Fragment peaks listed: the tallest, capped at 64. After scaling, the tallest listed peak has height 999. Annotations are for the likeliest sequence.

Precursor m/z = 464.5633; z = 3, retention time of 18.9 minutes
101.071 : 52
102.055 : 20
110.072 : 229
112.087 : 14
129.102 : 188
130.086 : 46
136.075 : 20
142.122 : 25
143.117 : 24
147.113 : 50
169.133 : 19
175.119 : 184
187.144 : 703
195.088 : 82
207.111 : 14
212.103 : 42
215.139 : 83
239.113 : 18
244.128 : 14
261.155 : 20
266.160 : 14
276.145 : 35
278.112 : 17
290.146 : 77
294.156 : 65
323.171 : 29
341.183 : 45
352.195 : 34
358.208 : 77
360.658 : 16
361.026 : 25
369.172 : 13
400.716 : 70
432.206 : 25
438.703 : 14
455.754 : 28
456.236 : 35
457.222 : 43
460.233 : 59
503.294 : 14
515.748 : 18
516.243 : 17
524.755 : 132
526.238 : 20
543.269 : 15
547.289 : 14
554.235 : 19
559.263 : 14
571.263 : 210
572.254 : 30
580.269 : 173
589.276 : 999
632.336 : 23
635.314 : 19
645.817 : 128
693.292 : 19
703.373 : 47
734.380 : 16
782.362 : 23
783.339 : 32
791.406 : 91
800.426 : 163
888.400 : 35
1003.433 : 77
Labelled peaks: imm E (102.055) | imm R-NH3 (112.087) | y1 (175.119) | a2 (187.144) | b2 (215.139) | y2 (290.146) | y5++ (352.195) | y7++ (460.233) | y8-H2O++ (515.748) | y8-NH3++ (516.243) | y8++ (524.755) | y9-H2O++ (580.269) | y9++ (589.276) | y10++ (645.817)
Assignment: TIEESERKEDR - very strong
Formula: C55H94N18O24; Error: -0.5 ppm; Share of listed intensity explained: 54%; Cleavages seen: 7 of 10; From protein: Phospholipid-transporting ATPase 11C (Atp11c, Q9QZW0); Location: 704-714; Precursor neutral mass: 1390.668 Da
Probably mixed in: HGVYNPNK (2+, m/z 464.74): y1 (147.113) | b2 (195.088) | y2 (261.155) | b3 (294.156) | y3 (358.208) | b4 (457.222) | b5 (571.263) | y5 (635.314) | y6 (734.380) | b7 (782.362) | y7 (791.406)

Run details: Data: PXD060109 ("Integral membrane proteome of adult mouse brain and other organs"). Taxon: Mus musculus. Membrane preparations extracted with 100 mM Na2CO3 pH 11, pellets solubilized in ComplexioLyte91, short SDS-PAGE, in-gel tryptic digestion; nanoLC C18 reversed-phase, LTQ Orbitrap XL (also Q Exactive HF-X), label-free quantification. The sample: genotype: wild type; material: kidney; extract: integral membrane fraction (carbonate-extracted); time: adult. Cleavage enzyme: trypsin.